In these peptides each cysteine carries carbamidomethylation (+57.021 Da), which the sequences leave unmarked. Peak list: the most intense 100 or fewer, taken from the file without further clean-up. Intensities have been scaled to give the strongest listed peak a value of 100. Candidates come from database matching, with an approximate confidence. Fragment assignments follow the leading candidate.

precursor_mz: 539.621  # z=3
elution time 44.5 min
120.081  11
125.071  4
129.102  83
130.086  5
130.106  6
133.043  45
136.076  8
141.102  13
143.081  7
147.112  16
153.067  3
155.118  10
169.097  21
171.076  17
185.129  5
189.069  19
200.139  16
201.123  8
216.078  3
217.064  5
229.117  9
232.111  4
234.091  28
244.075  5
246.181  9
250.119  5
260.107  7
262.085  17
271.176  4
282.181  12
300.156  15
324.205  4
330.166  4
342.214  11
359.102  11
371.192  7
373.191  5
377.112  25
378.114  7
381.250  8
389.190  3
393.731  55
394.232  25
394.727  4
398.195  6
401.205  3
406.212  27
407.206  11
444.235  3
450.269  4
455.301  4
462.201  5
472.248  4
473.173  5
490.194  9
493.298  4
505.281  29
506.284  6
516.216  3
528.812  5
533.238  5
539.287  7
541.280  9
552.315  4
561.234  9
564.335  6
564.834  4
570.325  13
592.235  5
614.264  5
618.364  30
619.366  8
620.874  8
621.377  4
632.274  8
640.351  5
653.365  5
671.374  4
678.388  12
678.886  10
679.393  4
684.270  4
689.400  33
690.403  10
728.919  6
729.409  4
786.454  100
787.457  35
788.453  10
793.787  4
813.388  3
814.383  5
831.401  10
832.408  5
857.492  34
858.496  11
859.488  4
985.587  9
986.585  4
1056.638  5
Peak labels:
m/z 147.112: y1 +K
m/z 246.181: y2 +V
m/z 406.212: y3 +C
m/z 505.281: y4 +V
m/z 618.364: y5 +I
m/z 689.400: y6 +A
m/z 786.454: y7 +P
m/z 393.731: y7++
m/z 857.492: y8 +A
m/z 985.587: y9 +K
m/z 493.298: y9++
m/z 528.812: y10++ +A
m/z 564.335: y11++ +A
m/z 620.874: y12++ +L
m/z 678.388: y13++ +D
m/z 728.919: y14++ +T
m/z 262.085: b2 +CT
m/z 377.112: b3 +D
m/z 490.194: b4 +L
m/z 561.234: b5 +A
m/z 632.274: b6 +A
m/z 831.401: b8 +KA
m/z 129.102: y1-H2O
m/z 130.086: y1-NH3
m/z 389.190: y3-NH3
m/z 244.075: b2-H2O
m/z 359.102: b3-H2O
m/z 614.264: b6-H2O
m/z 813.388: b8-H2O
m/z 814.383: b8-NH3
m/z 133.043: a1
m/z 234.091: a2
m/z 462.201: a4
m/z 533.238: a5
m/z 141.102: int. AP-CO
m/z 143.081: int. AA
m/z 169.097: int. AP
m/z 185.129: int. LA
m/z 200.139: int. AK
m/z 201.123: int. DL-CO
m/z 229.117: int. DL
m/z 232.111: int. VC-CO
m/z 260.107: int. VC
m/z 271.176: int. AAK
m/z 282.181: int. PAI
m/z 300.156: int. DLA
m/z 330.166: int. TDL
m/z 342.214: int. AAKA
m/z 371.192: int. DLAA
m/z 373.191: int. IVC
m/z 381.250: int. PAIV
m/z 401.205: int. TDLA
m/z 541.280: int. PAIVC
m/z 640.351: int. PAIVCV
m/z 130.106: y1-H2O isotope
m/z 378.114: b3 isotope
m/z 394.232: y7++ isotope
m/z 506.284: y4 isotope
m/z 564.834: y11++ isotope
m/z 619.366: y5 isotope
m/z 621.377: y12++ isotope
m/z 678.886: y13++ isotope
m/z 679.393: y13++ 2nd isotope
m/z 690.403: y6 isotope
m/z 787.457: y7 isotope
m/z 788.453: y7 2nd isotope
m/z 832.408: b8 isotope
m/z 858.496: y8 isotope
m/z 986.585: y9 isotope
Suggested sequence: CTDLAAKAPAIVCVK
Certainty: 99%
Elemental formula: C69H121N19O21S2; Explained intensity: 84%; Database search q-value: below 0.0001; Neutral mass: 1615.841 Da; Residues whose order the peaks leave open: none

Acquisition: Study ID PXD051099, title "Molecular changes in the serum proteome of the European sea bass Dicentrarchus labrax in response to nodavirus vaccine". The sample is from Dicentrarchus labrax. The sample: material: blood serum. Digestion was done with trypsin. Instrument | Orbitrap Exploris 480.